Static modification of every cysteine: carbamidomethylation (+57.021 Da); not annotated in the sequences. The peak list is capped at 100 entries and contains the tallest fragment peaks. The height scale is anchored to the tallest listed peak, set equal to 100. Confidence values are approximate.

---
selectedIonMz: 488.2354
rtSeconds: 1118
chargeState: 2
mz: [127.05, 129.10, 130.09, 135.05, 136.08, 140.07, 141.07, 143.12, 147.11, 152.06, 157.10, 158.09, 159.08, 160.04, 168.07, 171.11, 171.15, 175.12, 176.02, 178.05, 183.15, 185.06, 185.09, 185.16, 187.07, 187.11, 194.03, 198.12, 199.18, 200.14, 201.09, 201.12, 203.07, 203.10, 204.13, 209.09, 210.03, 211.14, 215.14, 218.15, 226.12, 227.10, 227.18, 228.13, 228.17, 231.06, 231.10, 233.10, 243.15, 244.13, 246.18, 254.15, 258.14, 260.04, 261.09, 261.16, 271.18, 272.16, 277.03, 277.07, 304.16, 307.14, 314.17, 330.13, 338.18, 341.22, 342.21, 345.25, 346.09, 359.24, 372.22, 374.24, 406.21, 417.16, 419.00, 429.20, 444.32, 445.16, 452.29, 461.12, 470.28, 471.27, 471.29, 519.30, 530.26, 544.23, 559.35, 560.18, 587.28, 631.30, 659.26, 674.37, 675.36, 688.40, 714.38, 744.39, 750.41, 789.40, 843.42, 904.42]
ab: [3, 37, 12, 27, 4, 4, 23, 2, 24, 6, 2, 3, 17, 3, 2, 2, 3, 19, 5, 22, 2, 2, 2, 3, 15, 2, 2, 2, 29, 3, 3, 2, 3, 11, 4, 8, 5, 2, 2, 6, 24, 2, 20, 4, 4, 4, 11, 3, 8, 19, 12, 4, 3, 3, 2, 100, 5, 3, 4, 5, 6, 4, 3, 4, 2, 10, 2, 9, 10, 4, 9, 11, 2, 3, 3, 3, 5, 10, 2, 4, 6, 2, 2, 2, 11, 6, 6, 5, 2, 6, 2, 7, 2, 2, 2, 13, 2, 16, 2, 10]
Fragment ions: 129.10 (y1-H2O+), 147.11 (y1+), 159.08 (a2+), 789.40 (y7+), 187.07 (b2+), 130.09 (y1-NH3+), 246.18 (y2+), 904.42 (y8+), 345.25 (y3+), 674.37 (y6+), 559.35 (y5+), 444.32 (y4+)
Candidates, best first:
1. ADDDDVVVK (firm)
Mods: none
Molecular formula: C40H66N10O18
Bond coverage: 8 of 8
Protein: Talin-2 (TLN2, Q9Y4G6)
Stretches of unproven order: none

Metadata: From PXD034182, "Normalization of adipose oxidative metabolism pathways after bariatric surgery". The sample is from Homo sapiens. Sample conditions: material: subcutaneous abdominal adipose tissue; clinical group: morbid obesity; time: baseline (at surgery). Proteolysis: trypsin. Acquisition details: instrument Q Exactive HF, fragmentation HCD.